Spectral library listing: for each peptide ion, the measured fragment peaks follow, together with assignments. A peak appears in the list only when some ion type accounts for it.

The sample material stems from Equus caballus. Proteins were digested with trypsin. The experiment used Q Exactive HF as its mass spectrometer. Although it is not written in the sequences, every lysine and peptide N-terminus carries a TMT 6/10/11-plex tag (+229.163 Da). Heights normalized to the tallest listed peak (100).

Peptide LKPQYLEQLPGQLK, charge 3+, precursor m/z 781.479
136.08 [6] [imm. Y] / 230.17 [69] [cleaved tag] / 283.14 [14] [int PGQ] / 315.26 [6] [a1] / 343.25 [11] [b1] /
350.76 [8] [b2++] / 376.28 [42] [y1] / 386.25 [11] [y5++] / 463.32 [14] [b4++] / 489.36 [20] [y2] /
544.85 [28] [b5++] / 601.39 [27] [b6++] / 617.42 [7] [y3] / 665.91 [57] [b7++] / 674.44 [26] [y4] /
700.51 [17] [b2] / 729.94 [54] [b8++] / 771.49 [100] [y5] / 786.48 [8] [b9++] / 884.58 [7] [y6] /
1088.69 [4] [b5] / 1330.81 [9] [b7] / 1458.87 [8] [b8]
Assignment confidence: 99%

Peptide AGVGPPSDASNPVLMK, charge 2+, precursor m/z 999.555
230.17 [100] [cleaved tag] / 273.21 [15] [a1] / 301.21 [30] [b1] / 358.23 [55] [b2] / 376.28 [57] [y1] /
397.17 [10] [int PPSD] / 429.30 [56] [a3] / 457.30 [72] [b3] / 507.32 [45] [y2] / 514.32 [78] [b4] /
611.37 [12] [b5] / 620.40 [49] [y3] / 742.90 [23] [y12++] / 795.46 [6] [b7] / 816.52 [82] [y5] /
910.48 [48] [b8] / 930.56 [13] [y6] / 981.52 [11] [b9] / 990.55 [9] [precursor-H2O++] / 1017.59 [13] [y7] /
1068.55 [14] [b10] / 1088.63 [30] [y8] / 1182.59 [50] [b11] / 1203.66 [7] [y9] / 1350.72 [6] [a13] /
1378.72 [16] [b13] / 1387.74 [17] [y11] / 1484.80 [24] [y12] / 1491.80 [13] [b14] / 1541.82 [28] [y13] /
1622.84 [7] [b15] / 1697.91 [8] [y15]
Assignment confidence: 99%

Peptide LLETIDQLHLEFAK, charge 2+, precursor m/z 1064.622
110.07 [19] [imm. H] / 230.17 [100] [cleaved tag] / 251.15 [7] [int LH] / 315.26 [24] [a1] / 343.25 [48] [b1] /
376.28 [43] [y1] / 447.31 [24] [y2] / 456.34 [24] [b2] / 557.39 [10] [a3] / 585.38 [33] [b3] /
594.38 [32] [y3] / 646.87 [12] [b9++] / 686.43 [29] [b4] / 723.42 [30] [y4] / 767.94 [7] [b11++] /
799.51 [13] [b5] / 836.51 [29] [y5] / 914.54 [50] [b6] / 973.57 [34] [y6] / 1014.60 [8] [a7] /
1042.60 [40] [b7] / 1086.65 [11] [y7] / 1155.68 [34] [b8] / 1197.69 [6] [y8-NH3] / 1214.71 [15] [y8] /
1292.74 [18] [b9] / 1329.74 [14] [y9] / 1405.83 [8] [b10] / 1442.82 [6] [y10] / 1534.87 [13] [b11] /
1543.86 [8] [y11] / 1672.91 [7] [y12] / 1786.00 [10] [y13]
Assignment confidence: 99%

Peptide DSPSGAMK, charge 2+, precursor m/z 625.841
230.17 [100] [cleaved tag] / 345.20 [56] [b1] / 376.28 [32] [y1] / 404.23 [33] [a2] / 432.23 [30] [b2] /
507.32 [16] [y2] / 616.84 [13] [precursor-H2O++] / 635.37 [14] [y4] / 673.33 [9] [b5] / 722.41 [12] [y5] /
744.37 [18] [b6] / 819.46 [37] [y6] / 875.41 [11] [b7] / 906.49 [32] [y7]
Assignment confidence: 99%